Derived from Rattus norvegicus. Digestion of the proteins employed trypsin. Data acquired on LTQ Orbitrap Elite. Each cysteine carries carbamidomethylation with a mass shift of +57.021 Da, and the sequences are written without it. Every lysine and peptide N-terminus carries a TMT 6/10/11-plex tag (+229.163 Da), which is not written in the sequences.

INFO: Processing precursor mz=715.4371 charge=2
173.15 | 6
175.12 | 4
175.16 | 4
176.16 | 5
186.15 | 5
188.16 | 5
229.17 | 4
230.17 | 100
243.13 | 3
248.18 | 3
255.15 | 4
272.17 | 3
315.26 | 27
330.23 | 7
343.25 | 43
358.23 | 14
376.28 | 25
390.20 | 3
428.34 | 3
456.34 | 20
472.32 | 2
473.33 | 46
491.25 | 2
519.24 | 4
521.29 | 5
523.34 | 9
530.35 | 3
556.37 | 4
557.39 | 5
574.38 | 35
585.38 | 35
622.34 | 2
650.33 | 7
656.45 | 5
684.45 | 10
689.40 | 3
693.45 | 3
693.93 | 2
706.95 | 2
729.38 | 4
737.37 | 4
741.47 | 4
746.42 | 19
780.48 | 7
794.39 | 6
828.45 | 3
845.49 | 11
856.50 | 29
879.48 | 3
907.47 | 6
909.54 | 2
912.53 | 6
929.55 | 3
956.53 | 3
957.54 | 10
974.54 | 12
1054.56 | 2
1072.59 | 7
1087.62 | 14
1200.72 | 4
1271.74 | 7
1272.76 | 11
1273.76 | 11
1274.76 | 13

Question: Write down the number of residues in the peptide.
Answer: Number of residues: 9.

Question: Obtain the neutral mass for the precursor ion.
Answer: By the relation M = (m/z − 1.00728) × 2, M is 1428.860 Da.

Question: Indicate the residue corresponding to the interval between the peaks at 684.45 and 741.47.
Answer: The difference is 57.02, which corresponds to glycine (G), residue mass 57.02.

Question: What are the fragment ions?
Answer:
376.28	y1
473.33	y2
574.38	y3
689.40	y4
746.42	y5
845.49	y6
974.54	y7
1087.62	y8
343.25	b1
456.34	b2
585.38	b3
684.45	b4
741.47	b5
856.50	b6
957.54	b7
556.37	y3-18
956.53	y7-18
315.26	a1
428.34	a2
557.39	a3
656.45	a4
929.55	a7
243.13	int IE
230.17	intact tag

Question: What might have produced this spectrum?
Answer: IIEVGDTPK (high)

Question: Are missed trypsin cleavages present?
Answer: None present.